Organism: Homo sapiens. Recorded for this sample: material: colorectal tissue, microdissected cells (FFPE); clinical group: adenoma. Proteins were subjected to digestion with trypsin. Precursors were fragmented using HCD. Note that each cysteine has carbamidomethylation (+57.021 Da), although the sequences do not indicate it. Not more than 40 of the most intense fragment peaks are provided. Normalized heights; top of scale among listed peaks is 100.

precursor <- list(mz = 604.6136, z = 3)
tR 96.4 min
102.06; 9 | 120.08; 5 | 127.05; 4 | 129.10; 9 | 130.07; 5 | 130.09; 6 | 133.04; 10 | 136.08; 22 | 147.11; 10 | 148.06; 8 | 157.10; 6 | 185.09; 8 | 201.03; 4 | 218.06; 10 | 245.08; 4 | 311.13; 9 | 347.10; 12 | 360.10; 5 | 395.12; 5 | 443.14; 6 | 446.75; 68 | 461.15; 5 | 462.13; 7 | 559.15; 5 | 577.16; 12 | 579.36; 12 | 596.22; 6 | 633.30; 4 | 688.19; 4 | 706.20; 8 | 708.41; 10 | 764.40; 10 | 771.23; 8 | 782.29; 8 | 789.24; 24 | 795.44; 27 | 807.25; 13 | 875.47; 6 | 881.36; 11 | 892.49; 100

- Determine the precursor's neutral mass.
  By the relation M = (m/z − 1.00728) × 3, M is 1810.819 Da.

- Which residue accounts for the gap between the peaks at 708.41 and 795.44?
  Taking the difference yields 87.03, in agreement with serine (S), residue mass 87.03.

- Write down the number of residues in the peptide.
  15 amino acid residues.

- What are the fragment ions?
  147.11 y1 +K | 579.36 y4 +YRL | 708.41 y5 +E | 795.44 y6 +S | 892.49 y7 +P | 446.75 y7++ | 218.06 b2 +CG | 347.10 b3 +E | 462.13 b4 +D | 577.16 b5 +D | 706.20 b6 +E | 807.25 b7 +T | 129.10 y1-H2O | 130.09 y1-NH3 | 875.47 y7-NH3 | 559.15 b5-H2O | 688.19 b6-H2O | 789.24 b7-H2O | 133.04 a1 | 157.10 internal PS-CO | 185.09 internal PS | 245.08 internal ED | 360.10 internal EDD | 461.15 internal DDET | 633.30 internal PSEYR | 102.06 imm(E) | 136.08 imm(Y)

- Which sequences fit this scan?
  CGEDDETIPSEYRLK (confident)

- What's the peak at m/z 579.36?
  The peak at m/z 579.36 is y4: the last 4 residues (YRLK), charge 1+.

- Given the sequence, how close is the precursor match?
  From the calculated m/z, 604.6087, an error of +8.1 ppm follows.

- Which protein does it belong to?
  Calpastatin (CAST, P20810), residues 328 to 342.

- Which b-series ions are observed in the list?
  b2, b3, b4, b5, b6 and b7.